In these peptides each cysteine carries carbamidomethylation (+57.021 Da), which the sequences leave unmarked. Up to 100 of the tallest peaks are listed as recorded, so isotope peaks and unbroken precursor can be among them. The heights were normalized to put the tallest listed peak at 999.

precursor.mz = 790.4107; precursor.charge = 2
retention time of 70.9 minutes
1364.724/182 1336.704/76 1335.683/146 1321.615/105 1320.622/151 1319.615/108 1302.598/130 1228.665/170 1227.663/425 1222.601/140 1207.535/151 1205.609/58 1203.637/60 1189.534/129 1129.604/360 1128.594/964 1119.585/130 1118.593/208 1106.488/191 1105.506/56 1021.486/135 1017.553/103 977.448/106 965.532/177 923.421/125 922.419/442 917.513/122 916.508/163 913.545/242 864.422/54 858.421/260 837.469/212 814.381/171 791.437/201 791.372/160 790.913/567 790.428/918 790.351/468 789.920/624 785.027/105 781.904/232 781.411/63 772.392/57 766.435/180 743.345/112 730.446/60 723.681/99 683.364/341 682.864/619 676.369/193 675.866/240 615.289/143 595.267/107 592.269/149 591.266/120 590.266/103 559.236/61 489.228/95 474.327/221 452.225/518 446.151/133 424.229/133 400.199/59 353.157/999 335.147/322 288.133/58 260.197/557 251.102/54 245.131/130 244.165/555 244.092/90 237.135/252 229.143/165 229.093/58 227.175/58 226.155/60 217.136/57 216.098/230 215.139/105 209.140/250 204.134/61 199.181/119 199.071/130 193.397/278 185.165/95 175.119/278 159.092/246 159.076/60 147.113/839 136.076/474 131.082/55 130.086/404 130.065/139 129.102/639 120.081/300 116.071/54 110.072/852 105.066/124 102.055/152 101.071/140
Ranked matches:
1) SQHVYQAYETILK [99%]
Mods: none
Molecular formula: C72H110N18O22
Error: +1.7 ppm
Explained intensity: 56%
Cleavages seen: 11 of 12
Source protein: AP-1 complex subunit beta-1 (AP1B1, Q10567)
Position in protein: 936-948
Neutral mass: 1578.807 Da
Peak identities:
- 101.071: Imm-Q
- 102.055: Imm-E
- 110.072: Imm-H
- 129.102: y1-H2O
- 130.086: y1-NH3
- 136.076: Imm-Y
- 147.113: y1
- 199.071: b2-NH3
- 199.181: int. IL-CO
- 209.140: int. HV-CO
- 215.139: int. TI
- 216.098: b2
- 227.175: int. IL
- 237.135: int. HV
- 260.197: y2
- 335.147: b3-H2O
- 353.157: b3
- 400.199: int. HVY
- 424.229: a4
- 452.225: b4
- 474.327: y4
- 489.228: b8++
- 595.267: b10-H2O++
- 615.289: b5
- 682.864: y11++
- 683.364: y11++ M+1
- 743.345: b6
- 766.435: y6
- 781.411: precursor-H2O++
- 781.904: precursor-NH3++
- 814.381: b7
- 837.469: y7
- 965.532: y8
- 977.448: b8
- 1106.488: b9
- 1128.594: y9
- 1129.604: y9 M+1
- 1189.534: b10-H2O
- 1207.535: b10
- 1227.663: y10
- 1228.665: y10 M+1
- 1320.622: b11
- 1321.615: b11 M+1
- 1364.724: y11

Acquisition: Sample organism: Homo sapiens. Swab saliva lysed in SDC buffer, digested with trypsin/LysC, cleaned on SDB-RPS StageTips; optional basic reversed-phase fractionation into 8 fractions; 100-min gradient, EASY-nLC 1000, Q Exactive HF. Sample conditions: material: saliva; clinical group: healthy; fraction: 5. Spectra were acquired by HCD fragmentation.